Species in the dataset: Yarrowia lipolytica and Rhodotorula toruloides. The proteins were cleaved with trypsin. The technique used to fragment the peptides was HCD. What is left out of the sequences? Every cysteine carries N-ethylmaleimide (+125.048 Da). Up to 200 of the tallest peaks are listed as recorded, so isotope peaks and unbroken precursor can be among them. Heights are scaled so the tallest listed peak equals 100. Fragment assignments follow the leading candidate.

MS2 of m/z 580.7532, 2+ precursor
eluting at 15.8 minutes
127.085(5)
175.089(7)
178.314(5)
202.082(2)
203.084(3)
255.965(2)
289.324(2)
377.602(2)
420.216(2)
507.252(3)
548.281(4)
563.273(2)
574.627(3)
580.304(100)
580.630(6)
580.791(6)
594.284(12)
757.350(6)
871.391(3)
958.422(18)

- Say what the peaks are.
  a2 (175.09), internal SN (202.08), b2 (203.08), y4 (420.22), y5 (507.25), y6 (594.28), y7 (757.35), y8 (871.39), y9 (958.42)

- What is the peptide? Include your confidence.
  AMSNYSSTSGR
Probability: 99%

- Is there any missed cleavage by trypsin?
  No missed sites.

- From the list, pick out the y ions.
  y4, y5, y6, y7, y8 and y9.

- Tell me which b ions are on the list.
  b2.

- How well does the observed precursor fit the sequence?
  By calculation the m/z is 580.7537, which means an error of -0.8 ppm.